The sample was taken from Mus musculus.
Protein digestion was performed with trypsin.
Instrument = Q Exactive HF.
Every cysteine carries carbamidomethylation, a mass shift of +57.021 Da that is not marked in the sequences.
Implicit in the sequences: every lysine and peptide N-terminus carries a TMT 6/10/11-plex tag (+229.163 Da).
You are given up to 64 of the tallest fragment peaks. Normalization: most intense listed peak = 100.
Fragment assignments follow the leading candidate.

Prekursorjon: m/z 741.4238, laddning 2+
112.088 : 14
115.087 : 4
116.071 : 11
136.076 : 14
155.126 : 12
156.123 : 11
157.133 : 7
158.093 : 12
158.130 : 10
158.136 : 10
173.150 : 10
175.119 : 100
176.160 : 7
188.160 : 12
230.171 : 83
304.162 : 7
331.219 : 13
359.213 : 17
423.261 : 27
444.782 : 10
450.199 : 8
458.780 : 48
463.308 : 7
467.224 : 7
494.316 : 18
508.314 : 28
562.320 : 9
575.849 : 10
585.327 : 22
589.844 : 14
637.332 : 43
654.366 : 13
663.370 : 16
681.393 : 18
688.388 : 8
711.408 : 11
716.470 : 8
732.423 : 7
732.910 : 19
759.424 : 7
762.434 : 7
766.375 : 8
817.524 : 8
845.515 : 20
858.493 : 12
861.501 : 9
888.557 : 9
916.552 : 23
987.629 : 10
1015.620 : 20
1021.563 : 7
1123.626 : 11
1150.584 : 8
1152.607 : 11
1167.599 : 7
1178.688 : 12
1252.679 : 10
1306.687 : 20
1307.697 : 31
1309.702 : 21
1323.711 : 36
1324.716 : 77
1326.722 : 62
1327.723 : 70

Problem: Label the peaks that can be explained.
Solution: y1 +R (175.119), y2 +E (304.162), y3 +Y (467.224), y5 +AV (637.332), y6 +E (766.375), y7 +K (1123.626), y7++ (562.320), b1 +E (359.213), b2 +K (716.470), b3 +E (845.515), b4 +A (916.552), b4++ (458.780), b5 +V (1015.620), b5++ (508.314), b6 +Y (1178.688), b6++ (589.844), b7++ +E (654.366), y1-NH3 (158.093), y3-NH3 (450.199), a1 (331.219), a3 (817.524), a4 (888.557), a5 (987.629), prec-H2O++ (732.423), prec-NH3++ (732.910), Imm-R-NH3 (112.088), Imm-Y (136.076), tag ion (230.171)

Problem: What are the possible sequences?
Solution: EKEAVYER (confident, 99%)